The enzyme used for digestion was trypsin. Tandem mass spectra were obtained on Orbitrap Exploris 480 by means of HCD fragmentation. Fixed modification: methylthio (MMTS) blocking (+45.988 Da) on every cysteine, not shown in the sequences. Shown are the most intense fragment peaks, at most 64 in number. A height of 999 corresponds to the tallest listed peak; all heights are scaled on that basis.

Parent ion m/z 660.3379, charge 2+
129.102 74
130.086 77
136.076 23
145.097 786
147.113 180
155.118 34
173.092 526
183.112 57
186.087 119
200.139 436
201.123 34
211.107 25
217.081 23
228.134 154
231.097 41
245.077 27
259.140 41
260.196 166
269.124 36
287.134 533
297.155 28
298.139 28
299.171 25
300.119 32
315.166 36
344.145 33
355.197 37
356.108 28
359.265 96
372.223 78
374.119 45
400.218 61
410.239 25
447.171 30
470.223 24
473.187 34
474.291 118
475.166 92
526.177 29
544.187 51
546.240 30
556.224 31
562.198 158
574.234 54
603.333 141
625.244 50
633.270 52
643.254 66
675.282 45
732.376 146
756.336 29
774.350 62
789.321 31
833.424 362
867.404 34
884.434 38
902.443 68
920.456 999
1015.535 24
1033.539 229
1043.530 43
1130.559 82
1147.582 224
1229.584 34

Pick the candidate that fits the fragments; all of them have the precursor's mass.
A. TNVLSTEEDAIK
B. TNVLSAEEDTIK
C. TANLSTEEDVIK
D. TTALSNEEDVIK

Pick C, TANLSTEEDVIK. Matched b and y ions per candidate: 3 for A, 3 for B, 13 for C and 6 for D.

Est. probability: 0.99
Marked peaks:
- 129.102: y1-H2O
- 130.086: y1-NH3
- 145.097: a2
- 147.113: y1
- 173.092: b2
- 183.112: int LS-H2O
- 186.087: int AN
- 200.139: int NL-CO
- 201.123: int LS
- 217.081: int ED-CO
- 228.134: int NL
- 231.097: int TE
- 245.077: int ED
- 259.140: a3
- 260.196: y2
- 269.124: b3-H2O
- 287.134: b3
- 297.155: int NLS-H2O
- 299.171: int ANL
- 315.166: int NLS
- 344.145: int EDV
- 356.108: int EED-H2O
- 359.265: y3
- 372.223: a4
- 374.119: int EED
- 400.218: b4
- 447.171: int STEE
- 470.223: b5-NH3
- 473.187: int EEDV
- 474.291: y4
- 475.166: int TEED
- 603.333: y5
- 732.376: y6
- 833.424: y7
- 902.443: y8-H2O
- 920.456: y8
- 1015.535: y9-H2O
- 1033.539: y9
- 1130.559: y10-NH3
- 1147.582: y10